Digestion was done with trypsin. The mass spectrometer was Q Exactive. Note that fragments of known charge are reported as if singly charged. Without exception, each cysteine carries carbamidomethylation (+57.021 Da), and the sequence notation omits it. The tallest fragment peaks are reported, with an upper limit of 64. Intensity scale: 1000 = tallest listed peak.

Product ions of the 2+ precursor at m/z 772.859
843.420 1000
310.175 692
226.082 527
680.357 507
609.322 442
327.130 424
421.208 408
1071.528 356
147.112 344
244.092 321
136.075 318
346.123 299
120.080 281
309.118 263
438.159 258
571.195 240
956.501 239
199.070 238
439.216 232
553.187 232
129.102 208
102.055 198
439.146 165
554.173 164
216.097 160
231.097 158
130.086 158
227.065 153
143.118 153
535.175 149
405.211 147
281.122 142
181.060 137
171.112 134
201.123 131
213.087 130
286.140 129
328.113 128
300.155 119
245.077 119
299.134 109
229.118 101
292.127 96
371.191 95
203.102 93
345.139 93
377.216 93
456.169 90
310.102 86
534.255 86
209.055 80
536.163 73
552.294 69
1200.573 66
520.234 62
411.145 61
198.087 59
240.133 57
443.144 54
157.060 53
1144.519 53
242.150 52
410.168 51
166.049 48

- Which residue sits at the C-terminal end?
  The residue is lysine (K).

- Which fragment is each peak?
  102.055 -> a_1, 129.102 -> y_1-18, 130.086 -> y_1-17, 136.075 -> imm(Y), 143.118 -> int(GI-28), 147.112 -> y_1, 171.112 -> int(GI), 201.123 -> int(DI-28), 203.102 -> int(TE-28), 213.087 -> int(TE-18), 216.097 -> a_2, 226.082 -> b_2-18, 227.065 -> b_2-17, 229.118 -> int(DI), 231.097 -> int(TE), 242.150 -> int(AGI), 244.092 -> b_2, 245.077 -> int(ED), 292.127 -> int(YAG), 300.155 -> int(GIE), 310.175 -> y_2, 327.130 -> b_3-18, 328.113 -> b_3-17, 345.139 -> b_3, 346.123 -> int(TED), 371.191 -> int(AGIE), 405.211 -> int(IYAG), 421.208 -> y_3-18, 439.216 -> y_3, 456.169 -> b_4-18, 552.294 -> y_4, 571.195 -> b_5-18, 609.322 -> y_5, 680.357 -> y_6, 843.420 -> y_7, 956.501 -> y_8, 1071.528 -> y_9, 1200.573 -> y_10

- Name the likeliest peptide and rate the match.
  ENTEDIYAGIEYK [99%]

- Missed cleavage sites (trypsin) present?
  No, none.

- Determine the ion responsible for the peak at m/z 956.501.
  The peak at m/z 956.501 belongs to y_8, i.e. the last 8 residues (IYAGIEYK), charge 1+.

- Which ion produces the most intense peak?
  mz=843.420; ion=y_7; description=the last 7 residues (YAGIEYK), charge 1+

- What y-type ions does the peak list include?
  y1, y2, y3, y4, y5, y6, y7, y8, y9 and y10.